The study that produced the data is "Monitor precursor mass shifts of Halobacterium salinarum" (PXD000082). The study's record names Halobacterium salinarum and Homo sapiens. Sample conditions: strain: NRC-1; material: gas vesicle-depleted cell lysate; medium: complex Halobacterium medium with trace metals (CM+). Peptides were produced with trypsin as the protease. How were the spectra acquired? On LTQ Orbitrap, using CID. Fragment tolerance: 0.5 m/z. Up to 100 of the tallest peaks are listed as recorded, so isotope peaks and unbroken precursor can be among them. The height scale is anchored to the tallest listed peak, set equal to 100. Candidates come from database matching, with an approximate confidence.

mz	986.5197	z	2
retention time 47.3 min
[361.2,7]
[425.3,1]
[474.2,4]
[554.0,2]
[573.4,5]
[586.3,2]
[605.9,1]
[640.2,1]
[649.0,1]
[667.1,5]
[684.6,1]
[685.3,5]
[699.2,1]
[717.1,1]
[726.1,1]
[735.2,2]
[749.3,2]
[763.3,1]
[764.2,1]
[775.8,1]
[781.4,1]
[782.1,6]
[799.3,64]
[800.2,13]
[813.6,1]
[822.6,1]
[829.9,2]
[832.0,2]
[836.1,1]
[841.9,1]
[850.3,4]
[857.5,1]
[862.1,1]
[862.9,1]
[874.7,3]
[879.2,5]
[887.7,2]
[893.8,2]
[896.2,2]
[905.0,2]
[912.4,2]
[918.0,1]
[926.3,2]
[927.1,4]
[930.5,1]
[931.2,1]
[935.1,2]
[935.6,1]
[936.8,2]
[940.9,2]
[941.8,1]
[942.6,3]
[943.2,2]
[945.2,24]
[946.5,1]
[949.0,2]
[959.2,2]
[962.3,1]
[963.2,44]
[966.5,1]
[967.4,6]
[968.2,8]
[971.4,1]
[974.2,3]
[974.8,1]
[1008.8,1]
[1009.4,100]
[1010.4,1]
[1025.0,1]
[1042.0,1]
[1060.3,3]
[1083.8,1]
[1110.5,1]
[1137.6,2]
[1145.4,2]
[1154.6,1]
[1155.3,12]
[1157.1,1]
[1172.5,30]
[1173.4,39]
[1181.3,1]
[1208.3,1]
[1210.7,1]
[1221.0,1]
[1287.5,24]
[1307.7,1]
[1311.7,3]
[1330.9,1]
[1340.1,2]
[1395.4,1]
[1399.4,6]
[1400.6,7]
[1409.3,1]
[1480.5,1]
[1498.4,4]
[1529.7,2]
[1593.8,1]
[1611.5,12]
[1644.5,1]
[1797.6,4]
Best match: TILDEIDYPIPEVIGER (0.99)
PTMs: none
Elemental formula: C89H142N20O30
Calculated mass: 1971.0201 Da
Precursor mass error: +2.4 ppm
Matched intensity: 73%
Bonds covered: 11 of 16
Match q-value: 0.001
Peak annotations:
361.2	y3
474.2	y4
573.4	y5
799.3	y7
1009.4	y9
1172.5	y10
1287.5	y11
1400.6	y12
879.2	y15^2
963.2	b8
1060.3	b9
1173.4	b10
1399.4	b12
1498.4	b13
1611.5	b14
1797.6	b16
667.1	b6-H2O
945.2	b8-H2O
1145.4	a10
1155.3	b10-H2O or y10-NH3
1010.4	y9 13C